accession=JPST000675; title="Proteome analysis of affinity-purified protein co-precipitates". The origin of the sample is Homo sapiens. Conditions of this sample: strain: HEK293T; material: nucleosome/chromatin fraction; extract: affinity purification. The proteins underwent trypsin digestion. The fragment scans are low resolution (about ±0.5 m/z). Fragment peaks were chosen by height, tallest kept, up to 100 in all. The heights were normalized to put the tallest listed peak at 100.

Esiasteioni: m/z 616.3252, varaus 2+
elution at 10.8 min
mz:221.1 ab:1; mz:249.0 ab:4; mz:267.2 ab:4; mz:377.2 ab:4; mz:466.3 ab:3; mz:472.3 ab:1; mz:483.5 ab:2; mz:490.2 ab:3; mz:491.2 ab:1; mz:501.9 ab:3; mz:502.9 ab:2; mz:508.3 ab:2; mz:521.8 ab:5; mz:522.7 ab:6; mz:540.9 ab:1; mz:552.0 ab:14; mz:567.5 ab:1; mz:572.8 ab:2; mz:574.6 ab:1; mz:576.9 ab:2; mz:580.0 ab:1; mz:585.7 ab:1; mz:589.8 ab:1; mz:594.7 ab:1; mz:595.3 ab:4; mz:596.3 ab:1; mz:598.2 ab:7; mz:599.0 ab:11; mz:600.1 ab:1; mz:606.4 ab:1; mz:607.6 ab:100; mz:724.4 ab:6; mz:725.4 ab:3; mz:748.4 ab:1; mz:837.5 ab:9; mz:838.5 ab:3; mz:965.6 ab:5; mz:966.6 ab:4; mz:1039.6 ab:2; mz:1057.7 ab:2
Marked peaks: 466.3 (y3 +YKR), 595.3 (y4 +E), 724.4 (y5 +E), 837.5 (y6 +L), 965.6 (y7 +K), 483.5 (y7++), 552.0 (y8++ +H), 267.2 (b2 +EH), 508.3 (b4 +KL), 249.0 (b2-H2O), 377.2 (b3-H2O), 490.2 (b4-H2O), 1039.6 (b8-H2O), 607.6 (p-H2O++), 596.3 (y4 iso1), 725.4 (y5 iso1), 838.5 (y6 iso1)
Peptide call: EHKLEEYKR - 99%
PTMs: none
Mass error: +0.1 ppm
Backbone bonds with an ion: 6 of 8
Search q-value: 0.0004
Protein match: Regulation of nuclear pre-mRNA domain-containing protein 1A (RPRD1A, Q96P16)
Protein positions: 259-267
Observed mass: 1230.636 Da